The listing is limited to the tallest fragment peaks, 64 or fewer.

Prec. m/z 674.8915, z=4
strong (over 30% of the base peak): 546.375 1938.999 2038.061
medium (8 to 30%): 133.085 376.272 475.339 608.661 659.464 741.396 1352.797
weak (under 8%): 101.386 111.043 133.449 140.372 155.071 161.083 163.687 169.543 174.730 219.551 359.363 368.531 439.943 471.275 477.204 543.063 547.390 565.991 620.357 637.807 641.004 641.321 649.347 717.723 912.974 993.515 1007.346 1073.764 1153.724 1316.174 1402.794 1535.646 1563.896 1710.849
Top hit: (+229.16)-K(+229.16)FVPHGDIPNMEDVLAVK(+229.16) (confident, 99%)
Mods: a TMT 6/10/11-plex tag on the N-terminus, a TMT 6/10/11-plex tag on K1 and a TMT 6/10/11-plex tag on K18
Elemental formula: C115[13C]12H205N26[15N]3O32S
Theoretical neutral mass: 2695.5340 Da
Precursor mass error: +1.1 ppm
Explained intensity: 59%
Source protein: Leucine-rich repeat LGI family member 2 (Lgi2, Q8K4Z0)
Position in protein: 412-429
Peak annotations: 376.272 = y1 | 475.339 = y2 | 546.375 = y3 | 608.661 = b12^3 | 620.357 = b7^2 | 659.464 = y4 | 717.723 = b15^3 | 741.396 = b16^3 | 1352.797 = b8 | 1563.896 = b10 | 1938.999 = b13 | 2038.061 = b14

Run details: Species sampled: Mus musculus. The sample: material: brain myelin; mixed conditions: wild type and FA2H knockout at 6, 13 and 17 months. The digesting enzyme was trypsin. Instrument used: LTQ Orbitrap Velos. Multiply charged fragments may be listed at their singly charged m/z, since the data were charge-deconvoluted.